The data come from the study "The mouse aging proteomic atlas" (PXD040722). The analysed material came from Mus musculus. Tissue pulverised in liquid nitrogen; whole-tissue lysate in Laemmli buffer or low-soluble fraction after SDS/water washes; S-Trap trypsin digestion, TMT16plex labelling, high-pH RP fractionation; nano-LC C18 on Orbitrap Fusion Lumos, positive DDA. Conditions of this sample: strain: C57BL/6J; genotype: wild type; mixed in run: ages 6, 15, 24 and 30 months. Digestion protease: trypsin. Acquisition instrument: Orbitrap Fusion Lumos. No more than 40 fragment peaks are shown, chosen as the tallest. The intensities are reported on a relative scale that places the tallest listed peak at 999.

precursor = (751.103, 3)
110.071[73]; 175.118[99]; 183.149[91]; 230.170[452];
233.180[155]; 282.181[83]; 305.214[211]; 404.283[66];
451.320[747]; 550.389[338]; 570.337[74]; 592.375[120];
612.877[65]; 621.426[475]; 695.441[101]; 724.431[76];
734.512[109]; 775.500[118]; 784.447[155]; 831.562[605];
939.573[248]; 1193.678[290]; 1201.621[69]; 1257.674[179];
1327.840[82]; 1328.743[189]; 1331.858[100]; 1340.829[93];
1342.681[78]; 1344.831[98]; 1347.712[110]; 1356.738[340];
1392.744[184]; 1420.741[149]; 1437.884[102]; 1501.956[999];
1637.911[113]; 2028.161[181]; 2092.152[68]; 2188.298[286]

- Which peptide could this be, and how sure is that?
  (tmtpro)-SK(tmtpro)DGM(ox)NYPIAVK(tmtpro) (confidence 0.99)

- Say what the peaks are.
  451.320 is y(1)+, 831.562 is y(5)+, 621.426 is y(3)+, 1356.738 is b(7)-CH4SO+, 550.389 is y(2)+, 1193.678 is b(6)-CH4SO+, 939.573 is b(3)+, 305.214 is tag ion, 1392.744 is a(7)+, 1257.674 is b(6)+, 1420.741 is b(7)+, 1637.911 is b(10)-CH4SO+, 734.512 is y(4)+, 282.181 is int. PIA